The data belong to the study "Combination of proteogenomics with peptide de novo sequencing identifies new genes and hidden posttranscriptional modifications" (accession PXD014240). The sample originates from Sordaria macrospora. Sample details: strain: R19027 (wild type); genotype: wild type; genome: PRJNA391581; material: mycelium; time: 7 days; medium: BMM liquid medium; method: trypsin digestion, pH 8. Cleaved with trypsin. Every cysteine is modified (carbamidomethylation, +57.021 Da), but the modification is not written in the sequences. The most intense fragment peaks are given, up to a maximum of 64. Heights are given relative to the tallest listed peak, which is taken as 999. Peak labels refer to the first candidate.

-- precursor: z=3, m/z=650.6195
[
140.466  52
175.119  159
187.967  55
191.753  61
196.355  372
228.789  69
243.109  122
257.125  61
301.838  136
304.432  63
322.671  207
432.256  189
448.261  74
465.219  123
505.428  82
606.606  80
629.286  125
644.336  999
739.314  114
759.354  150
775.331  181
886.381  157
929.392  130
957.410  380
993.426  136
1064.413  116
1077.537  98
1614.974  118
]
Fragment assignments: {"y1 +R": 175.119, "y3 +KQ(deam)": 432.256, "y5 +PD": 644.336, "y5^2": 322.671, "y6 +D": 759.354, "y8 +SM(ox)": 993.426, "y14^2": 775.331, "b3 +GGQ": 243.109, "b9": 739.314, "b10 +F": 886.381, "b11 +A": 957.410, "precursor-CH4SO^3": 629.286, "internal-GQA": 257.125}
Peptide: GGQASHSGGFASM(ox)DPDKQ(deam)R
Reliability: 0.80